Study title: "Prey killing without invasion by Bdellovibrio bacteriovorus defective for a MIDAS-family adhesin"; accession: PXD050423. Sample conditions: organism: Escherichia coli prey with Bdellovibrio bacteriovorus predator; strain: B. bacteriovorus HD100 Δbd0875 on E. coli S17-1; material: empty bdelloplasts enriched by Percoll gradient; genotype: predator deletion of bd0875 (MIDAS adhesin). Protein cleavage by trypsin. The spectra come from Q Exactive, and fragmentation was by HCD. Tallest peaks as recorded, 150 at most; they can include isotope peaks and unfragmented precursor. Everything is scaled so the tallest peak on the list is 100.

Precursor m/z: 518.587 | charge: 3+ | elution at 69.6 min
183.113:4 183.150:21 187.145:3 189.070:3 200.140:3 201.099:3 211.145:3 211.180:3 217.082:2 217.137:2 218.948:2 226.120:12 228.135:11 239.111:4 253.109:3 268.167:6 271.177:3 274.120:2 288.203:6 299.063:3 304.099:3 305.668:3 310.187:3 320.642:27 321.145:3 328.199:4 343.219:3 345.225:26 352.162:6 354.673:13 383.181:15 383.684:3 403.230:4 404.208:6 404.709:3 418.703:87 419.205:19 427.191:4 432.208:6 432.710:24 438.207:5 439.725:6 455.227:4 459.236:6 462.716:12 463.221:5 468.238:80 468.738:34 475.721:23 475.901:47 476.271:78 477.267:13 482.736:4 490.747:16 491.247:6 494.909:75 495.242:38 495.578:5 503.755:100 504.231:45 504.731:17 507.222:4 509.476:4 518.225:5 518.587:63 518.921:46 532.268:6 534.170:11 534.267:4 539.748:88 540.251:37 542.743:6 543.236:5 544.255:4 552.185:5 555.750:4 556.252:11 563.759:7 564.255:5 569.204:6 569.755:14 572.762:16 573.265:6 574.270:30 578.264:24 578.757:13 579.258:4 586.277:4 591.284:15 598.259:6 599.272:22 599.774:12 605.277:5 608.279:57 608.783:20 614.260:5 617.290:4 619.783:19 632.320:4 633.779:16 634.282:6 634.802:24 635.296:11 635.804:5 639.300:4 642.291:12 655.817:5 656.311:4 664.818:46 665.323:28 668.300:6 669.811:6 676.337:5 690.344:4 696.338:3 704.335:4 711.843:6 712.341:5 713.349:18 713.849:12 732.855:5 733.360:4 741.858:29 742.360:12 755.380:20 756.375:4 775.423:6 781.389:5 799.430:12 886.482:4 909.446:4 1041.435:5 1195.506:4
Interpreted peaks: y2 +IR at 288.203 | y3 +G at 345.225 | y4 +M at 476.271 | y8^2 at 462.716 | y9^2 +Y at 544.255 | y10^2 +G at 572.762 | y11^2 +A at 608.279 | y12^2 +L at 664.818 | y13^2 +P at 713.349 | y13^3 at 475.901 | y14^2 +G at 741.858 | y14^3 at 494.909 | b3 +AGP at 226.120 | y2-NH3 at 271.177 | y3-NH3 at 328.199 | y4-NH3 at 459.236 | y10-H2O^2 at 563.759 | y11-H2O^2 at 599.272 | y12-H2O^2 at 655.817 | y13-H2O^2 at 704.335 | y14-H2O^2 at 732.855 | precursor^3 at 518.587 | int. GPL at 268.167 | y8^2+i at 463.221 | y14^3+i at 495.242 | y14^3+2i at 495.578 | precursor^3+i at 518.921 | y10^2+i at 573.265 | y11-H2O^2+i at 599.774 | y11^2+i at 608.783 | y12^2+i at 665.323 | y13^2+i at 713.849 | y14-H2O^2+i at 733.360 | y14^2+i at 742.360
Leading candidate: AGPLAGYPVVDMGIR and a calcium ion in place of two protons (+37.947 Da), position not fixed by the fragments, strong